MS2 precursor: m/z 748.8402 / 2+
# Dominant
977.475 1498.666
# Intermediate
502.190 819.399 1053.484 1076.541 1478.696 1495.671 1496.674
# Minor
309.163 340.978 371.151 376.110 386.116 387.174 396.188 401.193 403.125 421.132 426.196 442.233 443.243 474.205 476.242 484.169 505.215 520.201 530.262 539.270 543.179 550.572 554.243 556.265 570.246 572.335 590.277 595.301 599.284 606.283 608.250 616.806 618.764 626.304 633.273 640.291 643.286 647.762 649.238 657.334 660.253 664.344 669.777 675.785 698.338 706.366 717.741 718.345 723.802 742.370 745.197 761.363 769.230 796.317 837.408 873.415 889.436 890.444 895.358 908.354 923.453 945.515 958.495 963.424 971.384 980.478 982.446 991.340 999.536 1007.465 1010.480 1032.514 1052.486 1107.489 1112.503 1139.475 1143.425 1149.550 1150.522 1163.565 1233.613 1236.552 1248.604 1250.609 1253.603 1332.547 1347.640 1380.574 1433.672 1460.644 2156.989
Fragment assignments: 977.475 (y9), 1496.674 (precursor), 1076.541 (y10), 819.399 (y7), 502.190 (b5-H2O), 1250.609 (y12), 890.444 (y8), 520.201 (b5), 718.345 (y6), 1163.565 (y11), 530.262 (y10-NH3++), 421.132 (b4), 908.354 (b9), 873.415 (y8-NH3), 1332.547 (b13-H2O), 401.193 (y7-H2O++), 403.125 (b4-H2O), 616.806 (y12-H2O++), 660.253 (b7-H2O), 476.242 (y4)
Likeliest peptide: DMSSVSATELEAEK, probability 0.99
Molecular formula: C60H101N15O27S
Theoretical neutral mass: 1495.6712 Da
Bond coverage: 9 of 13
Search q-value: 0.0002
Source protein: CoA-binding domain-containing protein (PDIGIT_LOCUS1898, A0A9W4U4W3)
Location: 615-628

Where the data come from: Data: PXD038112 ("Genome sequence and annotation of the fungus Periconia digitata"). Taxon: Periconia digitata. Protease for the digest: trypsin. The instrument in this experiment was timsTOF Pro.